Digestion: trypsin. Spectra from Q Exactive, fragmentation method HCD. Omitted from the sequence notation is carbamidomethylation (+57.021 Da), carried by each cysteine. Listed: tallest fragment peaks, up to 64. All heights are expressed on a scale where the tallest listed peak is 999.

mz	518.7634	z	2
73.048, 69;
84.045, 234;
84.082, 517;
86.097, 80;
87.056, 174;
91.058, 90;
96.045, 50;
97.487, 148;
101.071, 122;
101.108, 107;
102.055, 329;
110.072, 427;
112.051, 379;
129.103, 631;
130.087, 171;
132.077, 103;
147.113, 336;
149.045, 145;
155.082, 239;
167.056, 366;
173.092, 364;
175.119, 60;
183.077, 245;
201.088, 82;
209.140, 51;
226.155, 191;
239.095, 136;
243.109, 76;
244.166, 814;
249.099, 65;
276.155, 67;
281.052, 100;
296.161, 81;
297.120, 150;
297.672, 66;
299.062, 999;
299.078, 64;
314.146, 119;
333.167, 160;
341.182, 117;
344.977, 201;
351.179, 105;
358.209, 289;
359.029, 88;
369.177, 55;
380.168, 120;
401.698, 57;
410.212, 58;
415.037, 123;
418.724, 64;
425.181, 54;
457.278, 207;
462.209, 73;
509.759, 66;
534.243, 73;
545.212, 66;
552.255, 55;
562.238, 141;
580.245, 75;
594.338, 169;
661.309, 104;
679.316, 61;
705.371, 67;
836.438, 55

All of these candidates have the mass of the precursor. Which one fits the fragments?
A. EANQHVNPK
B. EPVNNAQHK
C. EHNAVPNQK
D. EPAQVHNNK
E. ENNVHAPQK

Answer: A
Looking at matched b and y ions, we get 11 for A, 1 for B, 1 for C, 1 for D and 1 for E.

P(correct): 99%
Fragment matches:
mz,ion
244.166,y2
129.103,y1-H2O
84.082,imm K-NH3
110.072,imm H
173.092,a2
147.113,y1
102.055,a1
358.209,y3
183.077,b2-H2O
84.045,imm E-H2O
457.278,y4
226.155,y2-H2O
87.056,imm N
130.087,y1-NH3
594.338,y5
297.120,b3-H2O
562.238,b5-H2O
101.071,imm Q
380.168,int(NQH)
314.146,int(ANQ)
341.182,y3-NH3
101.108,imm K
351.179,int(HVN)
661.309,b6-H2O
201.088,b2
243.109,int(NQ)
580.245,b5
705.371,y6-NH3
297.672,y5++
509.759,p-H2O++
418.724,y7++
679.316,b6
410.212,y7-NH3++
836.438,y7
552.255,a5
425.181,b4-H2O